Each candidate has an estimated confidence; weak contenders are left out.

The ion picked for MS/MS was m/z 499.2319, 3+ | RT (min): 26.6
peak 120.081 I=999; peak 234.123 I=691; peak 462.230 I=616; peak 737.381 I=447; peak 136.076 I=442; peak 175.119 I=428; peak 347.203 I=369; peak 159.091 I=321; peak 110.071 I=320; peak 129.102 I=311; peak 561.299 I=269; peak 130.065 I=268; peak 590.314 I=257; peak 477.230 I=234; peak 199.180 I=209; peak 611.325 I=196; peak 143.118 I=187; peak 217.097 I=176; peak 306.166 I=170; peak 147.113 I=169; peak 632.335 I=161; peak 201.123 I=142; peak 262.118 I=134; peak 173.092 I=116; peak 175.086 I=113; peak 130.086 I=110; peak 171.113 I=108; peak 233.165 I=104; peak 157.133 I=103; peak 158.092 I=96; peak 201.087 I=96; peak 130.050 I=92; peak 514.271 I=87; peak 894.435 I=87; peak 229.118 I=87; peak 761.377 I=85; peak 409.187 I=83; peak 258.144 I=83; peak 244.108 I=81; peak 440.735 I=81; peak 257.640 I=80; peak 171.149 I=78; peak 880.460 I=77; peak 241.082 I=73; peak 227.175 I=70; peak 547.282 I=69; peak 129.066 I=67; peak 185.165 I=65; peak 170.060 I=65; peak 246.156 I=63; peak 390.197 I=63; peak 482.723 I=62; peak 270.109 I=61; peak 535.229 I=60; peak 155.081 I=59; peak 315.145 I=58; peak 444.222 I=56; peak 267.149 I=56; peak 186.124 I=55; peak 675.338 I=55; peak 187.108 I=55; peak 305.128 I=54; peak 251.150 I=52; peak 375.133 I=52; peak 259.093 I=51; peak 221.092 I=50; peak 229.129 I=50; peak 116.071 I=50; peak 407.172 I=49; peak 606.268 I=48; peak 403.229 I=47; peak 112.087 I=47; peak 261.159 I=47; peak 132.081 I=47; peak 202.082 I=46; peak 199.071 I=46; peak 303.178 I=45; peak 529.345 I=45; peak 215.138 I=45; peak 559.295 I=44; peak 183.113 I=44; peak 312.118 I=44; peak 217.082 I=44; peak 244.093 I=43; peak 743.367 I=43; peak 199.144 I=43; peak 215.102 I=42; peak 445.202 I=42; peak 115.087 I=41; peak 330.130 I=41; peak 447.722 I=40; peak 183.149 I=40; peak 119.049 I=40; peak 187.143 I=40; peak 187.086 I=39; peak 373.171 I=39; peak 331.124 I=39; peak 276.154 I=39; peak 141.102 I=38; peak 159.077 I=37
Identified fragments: 175.119 [y1 +R]; 246.156 [y2 +A]; 347.203 [y3 +T]; 462.230 [y4 +D]; 561.299 [y5 +V]; 632.335 [y6 +A]; 761.377 [y7 +E]; 221.092 [b2 +YG]; 407.172 [b3 +W]; 535.229 [b4 +Q]; 606.268 [b5 +A]; 158.092 [y1-NH3]; 229.129 [y2-NH3]; 444.222 [y4-H2O]; 445.202 [y4-NH3]; 743.367 [y7-H2O]; 312.118 [int. AEE-H2O]; 330.130 [int. AEE]; 112.087 [Imm-R-NH3]; 136.076 [Imm-Y]; 159.091 [Imm-W]
Likeliest peptide: YGWQAEEAVDTAR
Reliability: confident, 99%
Theoretical neutral mass: 1494.6739 Da; Backbone bonds with an ion: 11 of 12; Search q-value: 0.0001; Organism: Aliivibrio salmonicida

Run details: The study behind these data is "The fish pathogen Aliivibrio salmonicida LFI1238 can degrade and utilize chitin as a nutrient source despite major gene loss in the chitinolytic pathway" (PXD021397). The sample derives from Aliivibrio salmonicida LFI1238. Enzyme: trypsin. Peptides were fragmented with HCD and the spectra were recorded on Q Exactive.